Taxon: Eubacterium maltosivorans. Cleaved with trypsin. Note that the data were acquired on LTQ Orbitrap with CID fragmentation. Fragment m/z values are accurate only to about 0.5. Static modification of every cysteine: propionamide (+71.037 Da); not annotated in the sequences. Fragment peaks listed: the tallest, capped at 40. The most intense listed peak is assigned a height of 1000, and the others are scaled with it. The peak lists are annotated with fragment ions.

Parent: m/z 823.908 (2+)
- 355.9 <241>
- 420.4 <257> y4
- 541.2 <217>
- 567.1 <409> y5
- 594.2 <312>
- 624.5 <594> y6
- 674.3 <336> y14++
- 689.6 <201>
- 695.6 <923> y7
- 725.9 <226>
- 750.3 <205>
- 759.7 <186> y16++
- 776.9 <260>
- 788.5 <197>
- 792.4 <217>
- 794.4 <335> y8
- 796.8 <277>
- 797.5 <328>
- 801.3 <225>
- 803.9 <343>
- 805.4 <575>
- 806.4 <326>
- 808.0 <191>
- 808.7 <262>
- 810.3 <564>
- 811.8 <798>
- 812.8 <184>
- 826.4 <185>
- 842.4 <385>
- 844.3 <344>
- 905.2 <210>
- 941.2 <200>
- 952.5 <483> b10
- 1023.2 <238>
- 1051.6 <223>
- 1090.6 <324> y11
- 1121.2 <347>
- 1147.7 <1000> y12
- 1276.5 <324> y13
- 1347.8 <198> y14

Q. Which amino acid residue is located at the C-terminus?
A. R, arginine.

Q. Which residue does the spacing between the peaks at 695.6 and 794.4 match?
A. The residue matching the gap of 98.8 is valine (V), residue mass 99.1.

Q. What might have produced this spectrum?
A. EAVAEGPQAVAGFSSAR
Confidence in the match: firm, 99%

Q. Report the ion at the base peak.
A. The m/z 1147.7 peak is y12, meaning the last 12 residues (GPQAVAGFSSAR), charge 1+.